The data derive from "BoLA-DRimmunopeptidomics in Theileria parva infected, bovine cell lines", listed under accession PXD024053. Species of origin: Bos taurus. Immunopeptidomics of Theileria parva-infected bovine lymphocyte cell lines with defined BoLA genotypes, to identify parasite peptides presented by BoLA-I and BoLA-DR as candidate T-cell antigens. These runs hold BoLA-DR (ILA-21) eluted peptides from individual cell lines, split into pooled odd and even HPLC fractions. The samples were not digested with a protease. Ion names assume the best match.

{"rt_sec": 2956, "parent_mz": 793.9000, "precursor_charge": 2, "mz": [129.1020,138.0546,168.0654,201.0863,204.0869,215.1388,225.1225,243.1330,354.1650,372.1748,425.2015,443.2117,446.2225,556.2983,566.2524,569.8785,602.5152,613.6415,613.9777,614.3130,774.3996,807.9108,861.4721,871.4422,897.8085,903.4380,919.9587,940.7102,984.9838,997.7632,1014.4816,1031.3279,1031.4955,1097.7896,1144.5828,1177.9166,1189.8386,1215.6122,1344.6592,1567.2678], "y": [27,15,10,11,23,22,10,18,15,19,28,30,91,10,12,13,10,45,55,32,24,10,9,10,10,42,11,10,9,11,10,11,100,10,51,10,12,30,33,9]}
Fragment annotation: 446.2225 y4; 774.3996 y7; 903.4380 y8; 1031.4955 y9; 1144.5828 y10; 1215.6122 y11; 1344.6592 y12; 243.1330 b2; 372.1748 b3; 443.2117 b4; 556.2983 b5; 129.1020 y1-H2O; 225.1225 b2-H2O; 354.1650 b3-H2O; 425.2015 b4-H2O; 215.1388 a2; 201.0863 int(EA)
ID: EIEAIQESLQPSDK
Match confidence: 0.99
PTMs: none | Molecular formula: C67H111N17O27 | Bond coverage: 7 of 13